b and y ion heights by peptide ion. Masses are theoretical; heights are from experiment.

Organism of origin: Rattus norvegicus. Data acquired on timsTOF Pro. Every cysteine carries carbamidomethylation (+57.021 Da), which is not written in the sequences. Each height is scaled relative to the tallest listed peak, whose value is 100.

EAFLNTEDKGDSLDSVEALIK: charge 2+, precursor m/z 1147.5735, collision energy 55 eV
348.155 ... 78 [b3]
373.281 ... 10 [y3]
444.318 ... 100 [y4]
573.361 ... 69 [y5]
676.330 ... 83 [b6]
759.461 ... 71 [y7]
805.373 ... 48 [b7]
874.488 ... 83 [y8]
920.400 ... 38 [b8]
987.572 ... 14 [y9]
1048.495 ... 24 [b9]
1074.604 ... 39 [y10]
1105.516 ... 30 [b10]
1189.631 ... 49 [y11]
1220.543 ... 49 [b11]
1246.652 ... 52 [y12]
1307.575 ... 25 [b12]

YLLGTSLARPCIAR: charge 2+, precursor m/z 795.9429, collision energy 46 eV
246.156 ... 26 [y2]
277.155 ... 99 [b2]
359.240 ... 31 [y3]
390.239 ... 38 [b3]
447.260 ... 38 [b4]
519.271 ... 65 [y4]
548.308 ... 38 [b5]
616.324 ... 100 [y5]
635.340 ... 77 [b6]
748.424 ... 35 [b7]
772.425 ... 27 [y6]
819.461 ... 22 [b8]
843.462 ... 22 [y7]
956.546 ... 5 [y8]
975.562 ... 34 [b9]
1043.578 ... 30 [y9]
1072.615 ... 15 [b10]
1144.625 ... 26 [y10]
1201.647 ... 26 [y11]
1232.646 ... 27 [b11]
1314.731 ... 12 [y12]
1416.767 ... 20 [b13]

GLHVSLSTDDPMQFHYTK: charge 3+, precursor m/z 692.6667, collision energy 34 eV
308.172 ... 24 [b3]
411.224 ... 51 [y3]
494.272 ... 26 [b5]
526.255 ... 75 [y8^2]
548.283 ... 28 [y4]
583.769 ... 58 [y9^2]
607.356 ... 25 [b6]
641.282 ... 16 [y10^2]
694.388 ... 25 [b7]
695.351 ... 34 [y5]
735.322 ... 100 [y12^2]
791.864 ... 49 [y13^2]
823.410 ... 27 [y6]
835.380 ... 35 [y14^2]
884.914 ... 40 [y15^2]
910.463 ... 18 [b9]
914.920 ... 32 [b16^2]
954.450 ... 32 [y7]
1025.490 ... 14 [b10]
1051.503 ... 40 [y8]
1281.557 ... 21 [y10]

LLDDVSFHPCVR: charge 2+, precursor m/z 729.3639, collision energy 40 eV
274.187 ... 34 [y2]
457.229 ... 39 [b4]
531.271 ... 100 [y4]
668.330 ... 49 [y5]
790.398 ... 70 [b7]
815.398 ... 61 [y6]
902.430 ... 40 [y7]
1001.499 ... 15 [y8]
1116.526 ... 30 [y9]
1231.552 ... 13 [y10]

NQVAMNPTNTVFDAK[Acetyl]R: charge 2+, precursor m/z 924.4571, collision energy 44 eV
243.109 ... 29 [b2]
342.177 ... 76 [b3]
345.224 ... 17 [y2]
413.214 ... 100 [b4]
416.262 ... 19 [y3]
531.289 ... 37 [y4]
544.255 ... 58 [b5]
658.298 ... 41 [b6]
678.357 ... 24 [y5]
755.350 ... 15 [b7]
777.425 ... 19 [y6]
856.398 ... 15 [b8]
878.473 ... 20 [y7]
970.441 ... 16 [b9]
992.516 ... 13 [y8]
1071.489 ... 29 [b10]
1093.564 ... 18 [y9]
1190.616 ... 59 [y10]
1304.659 ... 40 [y11]
1317.626 ... 10 [b12]
1435.700 ... 16 [y12]
1506.737 ... 20 [y13]
1605.805 ... 7 [y14]

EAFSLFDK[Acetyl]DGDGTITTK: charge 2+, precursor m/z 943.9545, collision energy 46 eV
201.087 ... 12 [b2]
248.160 ... 44 [y2]
348.155 ... 36 [b3]
349.208 ... 89 [y3]
435.187 ... 88 [b4]
462.292 ... 49 [y4]
548.271 ... 88 [b5]
563.340 ... 69 [y5]
620.361 ... 78 [y6]
695.340 ... 51 [b6]
735.388 ... 21 [y7]
792.410 ... 90 [y8]
810.367 ... 30 [b7]
907.437 ... 100 [y9]
980.472 ... 13 [b8]
1077.542 ... 80 [y10]
1095.499 ... 12 [b9]
1152.521 ... 8 [b10]
1192.569 ... 67 [y11]
1267.548 ... 9 [b11]
1324.569 ... 6 [b12]
1339.638 ... 62 [y12]
1425.617 ... 7 [b13]
1452.722 ... 7 [y13]
1538.701 ... 8 [b14]
1539.754 ... 10 [y14]
1639.749 ... 7 [b15]
1686.822 ... 10 [y15]

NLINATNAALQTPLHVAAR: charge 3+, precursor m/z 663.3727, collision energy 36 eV
228.134 ... 41 [b2]
317.193 ... 98 [y3]
341.218 ... 93 [b3]
416.262 ... 75 [y4]
553.320 ... 60 [y5]
588.846 ... 100 [y11^2]
624.365 ... 75 [y12^2]
731.910 ... 76 [y14^2]
763.457 ... 86 [y7]
767.428 ... 69 [y15^2]
812.426 ... 59 [b8]
824.450 ... 40 [y16^2]
836.462 ... 40 [b16^2]
864.505 ... 64 [y8]
880.992 ... 63 [y17^2]
883.463 ... 44 [b9]
992.564 ... 9 [y9]
1105.648 ... 13 [y10]
1176.685 ... 38 [y11]
1247.722 ... 52 [y12]
1533.850 ... 56 [y15]

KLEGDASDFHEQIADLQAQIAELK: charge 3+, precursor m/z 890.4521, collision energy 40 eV
260.197 ... 30 [y2]
371.229 ... 48 [b3]
389.239 ... 43 [y3]
460.277 ... 43 [y4]
543.277 ... 6 [b5]
550.754 ... 73 [b10^2]
573.361 ... 50 [y5]
614.314 ... 23 [b6]
615.275 ... 70 [b11^2]
679.305 ... 74 [b12^2]
701.346 ... 29 [b7]
701.419 ... 40 [y6]
735.847 ... 6 [b13^2]
771.365 ... 43 [b14^2]
772.456 ... 32 [y7]
816.373 ... 100 [b8]
828.879 ... 25 [b15^2]
853.957 ... 56 [y15^2]
885.421 ... 78 [b16^2]
900.515 ... 24 [y8]
927.491 ... 46 [y16^2]
949.450 ... 62 [b17^2]
963.442 ... 76 [b9]
984.969 ... 6 [b18^2]
1013.599 ... 24 [y9]
1028.521 ... 14 [y18^2]
1048.998 ... 14 [b19^2]
1064.039 ... 22 [y19^2]
1100.501 ... 30 [b10]
1105.540 ... 70 [b20^2]
1121.553 ... 30 [y20^2]
1128.626 ... 16 [y10]
1141.058 ... 52 [b21^2]
1150.064 ... 49 [y21^2]
1199.663 ... 20 [y11]
1205.580 ... 35 [b22^2]
1214.585 ... 34 [y22^2]
1229.543 ... 32 [b11]
1262.122 ... 22 [b23^2]
1271.127 ... 45 [y23^2]
1312.747 ... 21 [y12]

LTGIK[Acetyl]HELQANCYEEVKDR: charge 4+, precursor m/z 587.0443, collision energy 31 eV
272.160 ... 22 [b3]
290.146 ... 42 [y2]
388.201 ... 44 [y6^2]
411.229 ... 26 [b7^2]
418.241 ... 62 [y3]
467.771 ... 28 [b8^2]
469.733 ... 10 [y7^2]
517.309 ... 24 [y4]
531.801 ... 38 [b9^2]
549.748 ... 41 [y8^2]
555.350 ... 59 [b5]
567.319 ... 22 [b10^2]
606.769 ... 60 [y9^2]
642.288 ... 54 [y10^2]
646.352 ... 28 [y5]
692.409 ... 35 [b6]
706.317 ... 32 [y11^2]
762.859 ... 28 [y12^2]
775.394 ... 100 [y6]
821.452 ... 17 [b7]
827.380 ... 54 [y13^2]
895.910 ... 33 [y14^2]
934.536 ... 28 [b8]
938.458 ... 37 [y7]
980.963 ... 18 [y15^2]
1062.594 ... 24 [b9]
1098.488 ... 17 [y8]
1212.531 ... 16 [y9]
1247.674 ... 4 [b11]
1283.568 ... 24 [y10]
1411.627 ... 19 [y11]
1653.754 ... 10 [y13]

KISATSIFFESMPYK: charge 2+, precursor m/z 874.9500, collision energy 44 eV
310.176 ... 86 [y2]
400.255 ... 90 [b4]
407.229 ... 86 [y3]
501.303 ... 34 [b5]
538.269 ... 76 [y4]
588.335 ... 39 [b6]
625.301 ... 47 [y5]
701.419 ... 19 [b7]
754.344 ... 36 [y6]
848.488 ... 100 [b8]
901.412 ... 75 [y7]
1048.481 ... 32 [y8]
1124.599 ... 42 [b10]
1211.631 ... 27 [b11]
1248.597 ... 24 [y10]
1342.671 ... 23 [b12]
1349.645 ... 24 [y11]
1420.682 ... 44 [y12]
1439.724 ... 24 [b13]
1507.714 ... 96 [y13]
1620.798 ... 40 [y14]

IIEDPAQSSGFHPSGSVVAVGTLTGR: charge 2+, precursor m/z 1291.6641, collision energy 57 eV
232.140 ... 75 [y2]
471.245 ... 100 [b4]
568.298 ... 80 [b5]
703.410 ... 31 [y7]
767.393 ... 93 [b7]
1145.547 ... 45 [b11]

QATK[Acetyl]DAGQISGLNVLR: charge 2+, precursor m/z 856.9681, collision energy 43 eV
288.203 ... 45 [y2]
301.151 ... 60 [b3]
387.271 ... 43 [y3]
471.256 ... 34 [b4]
501.314 ... 44 [y4]
586.283 ... 29 [b5]
614.398 ... 45 [y5]
657.320 ... 52 [b6]
671.420 ... 72 [y6]
714.342 ... 32 [b7]
758.452 ... 100 [y7]
842.400 ... 36 [b8]
871.536 ... 80 [y8]
955.484 ... 27 [b9]
999.595 ... 52 [y9]
1042.516 ... 38 [b10]
1056.616 ... 36 [y10]
1127.653 ... 60 [y11]
1212.622 ... 40 [b12]
1242.680 ... 30 [y12]
1412.786 ... 18 [y13]
1513.833 ... 25 [y14]